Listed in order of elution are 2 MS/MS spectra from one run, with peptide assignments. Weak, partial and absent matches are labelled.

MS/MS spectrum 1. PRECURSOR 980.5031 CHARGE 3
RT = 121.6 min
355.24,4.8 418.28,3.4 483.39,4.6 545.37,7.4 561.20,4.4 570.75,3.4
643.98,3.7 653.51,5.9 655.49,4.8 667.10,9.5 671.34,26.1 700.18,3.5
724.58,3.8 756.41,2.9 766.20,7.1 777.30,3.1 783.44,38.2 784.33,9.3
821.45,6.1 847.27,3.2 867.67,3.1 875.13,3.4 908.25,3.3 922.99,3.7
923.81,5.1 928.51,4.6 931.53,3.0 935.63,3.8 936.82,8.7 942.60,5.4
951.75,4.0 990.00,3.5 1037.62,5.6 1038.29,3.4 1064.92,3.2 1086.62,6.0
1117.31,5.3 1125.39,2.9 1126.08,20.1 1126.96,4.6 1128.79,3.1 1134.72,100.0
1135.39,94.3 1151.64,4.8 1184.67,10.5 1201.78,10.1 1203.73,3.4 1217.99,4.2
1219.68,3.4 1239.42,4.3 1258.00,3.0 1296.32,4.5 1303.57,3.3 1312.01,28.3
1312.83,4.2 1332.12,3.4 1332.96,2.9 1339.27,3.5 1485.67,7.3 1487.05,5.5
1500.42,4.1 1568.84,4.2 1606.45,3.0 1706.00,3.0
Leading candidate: TSKPSAVPPGPPVYLDLC[Carbamidomethyl]YIPNHSNSK at M+1
Reliability: 0.80
Close rivals: TSKPSAVPPGPPVYLDLC[Carbamidomethyl]YIPNHSN[Deamidated]SK, 0.05
The extra dalton could be deamidation or an isotope peak.
Fragment matches (first sequence):
m/z 1134.72: y20^2
m/z 783.44: y7
m/z 1312.01: y24^2
m/z 671.34: b7
m/z 1201.78: y10-H2O
m/z 667.10: y11^2 or y17-H2O^3
m/z 784.33: y7+i
m/z 1037.62: y18^2
m/z 1296.32: b24^2
m/z 418.28: y4-NH3

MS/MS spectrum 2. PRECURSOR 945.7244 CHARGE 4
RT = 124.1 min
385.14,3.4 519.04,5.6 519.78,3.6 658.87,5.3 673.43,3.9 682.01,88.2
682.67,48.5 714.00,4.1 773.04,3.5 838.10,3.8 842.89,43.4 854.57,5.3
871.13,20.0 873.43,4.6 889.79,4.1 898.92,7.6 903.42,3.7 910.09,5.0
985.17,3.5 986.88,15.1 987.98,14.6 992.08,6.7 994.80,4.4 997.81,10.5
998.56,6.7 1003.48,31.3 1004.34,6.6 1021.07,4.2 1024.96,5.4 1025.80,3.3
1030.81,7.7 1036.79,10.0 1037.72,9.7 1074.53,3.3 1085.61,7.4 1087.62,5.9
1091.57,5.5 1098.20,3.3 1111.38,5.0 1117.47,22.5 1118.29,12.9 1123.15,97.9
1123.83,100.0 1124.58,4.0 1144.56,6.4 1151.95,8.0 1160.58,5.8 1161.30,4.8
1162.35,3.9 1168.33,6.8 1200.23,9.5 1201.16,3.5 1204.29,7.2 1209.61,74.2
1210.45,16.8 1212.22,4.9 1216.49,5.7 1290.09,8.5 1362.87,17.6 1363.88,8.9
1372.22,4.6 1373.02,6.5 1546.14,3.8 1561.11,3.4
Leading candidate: VAEIPFNSTNKYQLSIHETEDPNDN[Deamidated]RYLLVMK
Reliability: 0.25
Close rivals: VAEIPFNSTN[Deamidated]KYQLSIHETEDPNDNRYLLVMK, 0.10; VAEIPFN[Deamidated]STNKYQLSIHETEDPNDNRYLLVMK, 0.10; VAEIPFNSTNKYQ[Deamidated]LSIHETEDPNDNRYLLVMK, 0.10
Same sequence; the site is what is uncertain.
Fragment matches (first sequence):
m/z 1123.15: y28^3
m/z 682.67: y11^2 or b12^2
m/z 1117.47: y28-H2O^3
m/z 871.13: b23-H2O^3 or b23-NH3^3
m/z 1036.79: b18^2
m/z 1200.23: b21-H2O^2 or y20-NH3^2
m/z 1290.09: y21^2
m/z 1144.56: y19^2
m/z 1372.22: b24^2

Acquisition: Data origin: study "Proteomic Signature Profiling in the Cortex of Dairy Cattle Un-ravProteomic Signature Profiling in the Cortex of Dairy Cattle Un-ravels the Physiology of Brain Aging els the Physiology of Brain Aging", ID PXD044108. Material from Bos taurus was analysed. Recorded for this sample: material: brain cortex; health: healthy; treatment: aged (16-24 years). Digest: trypsin. Instrument: LTQ Orbitrap (fragmentation by CID). Fragment tolerance: 0.5 m/z.